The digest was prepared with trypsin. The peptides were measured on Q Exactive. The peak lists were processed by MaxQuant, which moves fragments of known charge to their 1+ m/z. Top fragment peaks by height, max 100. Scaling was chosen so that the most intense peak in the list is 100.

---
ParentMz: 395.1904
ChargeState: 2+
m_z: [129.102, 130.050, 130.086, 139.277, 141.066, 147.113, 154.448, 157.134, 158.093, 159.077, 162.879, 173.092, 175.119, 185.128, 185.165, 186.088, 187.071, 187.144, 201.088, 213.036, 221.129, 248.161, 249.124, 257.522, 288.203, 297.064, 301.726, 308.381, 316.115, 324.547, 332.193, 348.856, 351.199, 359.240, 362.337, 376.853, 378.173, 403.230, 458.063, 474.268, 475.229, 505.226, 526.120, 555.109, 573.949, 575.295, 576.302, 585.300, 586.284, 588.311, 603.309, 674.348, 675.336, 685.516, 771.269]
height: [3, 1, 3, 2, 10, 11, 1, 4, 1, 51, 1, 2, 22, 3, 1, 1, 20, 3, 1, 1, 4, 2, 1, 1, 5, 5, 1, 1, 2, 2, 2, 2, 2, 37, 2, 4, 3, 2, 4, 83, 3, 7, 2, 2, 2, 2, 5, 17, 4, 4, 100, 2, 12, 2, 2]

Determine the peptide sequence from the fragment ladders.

Precursor: m/z 395.1904; charge: 2+; neutral mass: 788.366 Da.

y ions in order from the C-terminus, measured from water plus a proton (19.018):
y1 175.119: +156.101 = R
y2 288.203: +113.084 = L/I
y3 359.240: +71.037 = A
y4 474.268: +115.028 = D
y5 603.309: +129.041 = E
y6 674.348: +71.039 = A
The last y ion falls 115.03 short of MH+, which corresponds to D

Take a proton (1.007) as the start and read the b series from the N-terminus:
b ion 187.071: +186.064 = a gap that could be W, or A + D, or E + G
b ion 316.115: +129.044 = E

Match: DAEDAIR, calculated mass 788.366 Da. The ladders do not distinguish L from I.

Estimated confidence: 0.99
Peak annotations:
y1 175.119
y2 288.203
y3 359.240
y4 474.268
y5 603.309
y6 674.348
b2 187.071
b3 316.115
y1-NH3 158.093
y5-H2O 585.300
y5-NH3 586.284
a2 159.077
int(AI-CO) 157.134
int(AE-CO) 173.092
int(AI) 185.128
int(AE) 201.088